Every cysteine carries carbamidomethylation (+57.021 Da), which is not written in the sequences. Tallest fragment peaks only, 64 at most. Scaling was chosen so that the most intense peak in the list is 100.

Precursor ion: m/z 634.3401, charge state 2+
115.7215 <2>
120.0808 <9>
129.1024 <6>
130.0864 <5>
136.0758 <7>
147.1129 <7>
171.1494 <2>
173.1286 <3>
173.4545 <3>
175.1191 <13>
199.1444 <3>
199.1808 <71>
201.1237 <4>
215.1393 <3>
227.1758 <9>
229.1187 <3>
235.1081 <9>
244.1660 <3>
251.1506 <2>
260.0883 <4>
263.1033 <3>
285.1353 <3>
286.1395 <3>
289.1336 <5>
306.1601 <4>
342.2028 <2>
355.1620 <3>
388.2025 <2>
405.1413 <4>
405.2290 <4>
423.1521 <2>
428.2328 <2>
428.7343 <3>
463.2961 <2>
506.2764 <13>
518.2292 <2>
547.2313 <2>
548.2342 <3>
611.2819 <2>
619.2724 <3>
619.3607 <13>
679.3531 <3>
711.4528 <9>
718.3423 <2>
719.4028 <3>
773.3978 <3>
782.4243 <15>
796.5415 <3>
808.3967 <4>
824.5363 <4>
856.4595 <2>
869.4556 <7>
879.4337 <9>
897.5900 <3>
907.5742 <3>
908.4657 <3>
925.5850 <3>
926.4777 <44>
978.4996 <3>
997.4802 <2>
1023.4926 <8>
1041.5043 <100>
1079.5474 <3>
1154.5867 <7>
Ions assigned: y1 +R = 175.12, y2 +M = 306.16, y3 +V = 405.23, y4 +T = 506.28, y5 +L = 619.36, y6 +Y = 782.42, y7 +S = 869.46, y8 +G = 926.48, y9 +D = 1041.50, y10 +I = 1154.59, b2 +LI = 227.18, b3 +D = 342.20, y2-NH3 = 289.13, y3-NH3 = 388.20, y8-H2O = 908.47, y9-H2O = 1023.49, a2 = 199.18, int. TV-CO = 173.13, int. TV = 201.12, int. LT = 215.14, int. ID = 229.12, int. DGS = 260.09, int. IDG = 286.14, int. DGSY = 423.15, immonium Y = 136.08
Interpretation: LIDGSYLTVMR (0.99)
Mods: none
Elemental formula: C56H94N14O17S
Precursor mass error: +1.1 ppm
Cleavages seen: 10 of 10
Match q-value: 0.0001
Protein match: 8-amino-7-oxononanoate synthase (bioF, D5RDM5)
Protein positions: 68-78
Taxon: Fusobacterium nucleatum
Precursor neutral mass: 1266.666 Da
Residues the ladder does not order: none

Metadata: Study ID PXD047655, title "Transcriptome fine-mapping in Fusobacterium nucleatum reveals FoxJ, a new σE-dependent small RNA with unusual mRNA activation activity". Organism(s): Fusobacterium nucleatum subsp. nucleatum ATCC 23726. Protease: trypsin. The mass spectrometer used was Orbitrap Fusion, with HCD as the fragmentation method.